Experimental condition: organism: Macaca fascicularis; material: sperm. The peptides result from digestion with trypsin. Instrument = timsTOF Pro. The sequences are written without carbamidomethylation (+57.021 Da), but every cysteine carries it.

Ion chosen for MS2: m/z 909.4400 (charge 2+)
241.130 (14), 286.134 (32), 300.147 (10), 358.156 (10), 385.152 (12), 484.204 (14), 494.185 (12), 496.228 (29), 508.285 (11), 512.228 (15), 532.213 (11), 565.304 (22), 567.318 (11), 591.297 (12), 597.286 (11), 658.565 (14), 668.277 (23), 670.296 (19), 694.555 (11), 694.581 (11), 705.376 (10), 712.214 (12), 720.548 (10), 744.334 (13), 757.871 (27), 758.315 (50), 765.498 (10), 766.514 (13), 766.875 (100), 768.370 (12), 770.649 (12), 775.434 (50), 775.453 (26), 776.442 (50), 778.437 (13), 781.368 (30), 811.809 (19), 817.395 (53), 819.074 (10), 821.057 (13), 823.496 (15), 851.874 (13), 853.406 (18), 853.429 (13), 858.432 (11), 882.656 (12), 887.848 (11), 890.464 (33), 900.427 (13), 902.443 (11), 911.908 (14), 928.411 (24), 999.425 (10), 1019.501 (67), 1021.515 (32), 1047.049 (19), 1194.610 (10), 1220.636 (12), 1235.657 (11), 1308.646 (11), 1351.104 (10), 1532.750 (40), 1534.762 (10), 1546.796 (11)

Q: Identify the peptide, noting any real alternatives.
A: [+42.0106]-AATPESSLEDPLGSFVR
Est. probability: 99%

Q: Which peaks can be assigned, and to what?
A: 766.875 [y14++], 1019.501 [y9], 817.395 [y15++], 1532.750 [y14], 890.464 [y8], 286.134 [b3], 781.368 [b8-H2O], 757.871 [y14-H2O++], 775.453 [y7], 928.411 [b9], 668.277 [b7-H2O], 565.304 [y5], 512.228 [b5], 900.427 [prec-H2O++], 508.285 [y4], 358.156 [int. LED]

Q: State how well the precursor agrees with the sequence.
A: By calculation the m/z is 909.4494, which means an error of -10.4 ppm.